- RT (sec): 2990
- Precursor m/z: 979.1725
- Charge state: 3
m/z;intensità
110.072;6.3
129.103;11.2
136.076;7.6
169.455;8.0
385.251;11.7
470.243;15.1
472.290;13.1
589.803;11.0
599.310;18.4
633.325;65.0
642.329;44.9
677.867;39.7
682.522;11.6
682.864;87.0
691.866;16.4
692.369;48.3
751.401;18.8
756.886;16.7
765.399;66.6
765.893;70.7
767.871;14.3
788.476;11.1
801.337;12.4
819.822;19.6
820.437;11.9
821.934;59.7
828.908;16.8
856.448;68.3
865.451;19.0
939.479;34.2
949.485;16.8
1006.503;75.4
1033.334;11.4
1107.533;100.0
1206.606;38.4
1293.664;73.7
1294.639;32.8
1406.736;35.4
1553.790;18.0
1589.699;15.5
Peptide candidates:
1. EAAVRFQHVGTSVFLSVTGEQYGSPIR (99%)
Mods: none | Chemical formula: C131H203N37O40 | Calculated monoisotopic mass: 2934.4988 Da | Error: -1.1 ppm | Bonds covered: 13 of 26 | Organism: Homo sapiens | Precursor neutral mass: 2934.496 Da | Residues the ladder does not order: E1-H8, V9-S12, Y22-G23, P25-R27
Peak identities: 1107.533 (y10), 682.864 (b13-H2O 2+), 1006.503 (y9), 1293.664 (y12), 856.448 (b16-H2O 2+), 765.399 (b14 2+), 633.325 (b12-H2O 2+), 821.934 (b15 2+), 692.369 (y6), 642.329 (b12 2+), 1206.606 (y11), 1406.736 (y13), 939.479 (b8), 865.451 (b16 2+), 1553.790 (y14), 949.485 (y8), 756.886 (b14-NH3 2+), 691.866 (b13 2+), 470.243 (b8 2+), 472.290 (y4), 820.437 (y7), 385.251 (y3), 589.803 (b11-H2O 2+), 136.076 (immonium Y), 110.072 (immonium H)

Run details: This one is from Homo sapiens. For digestion, trypsin was used. These are HCD spectra.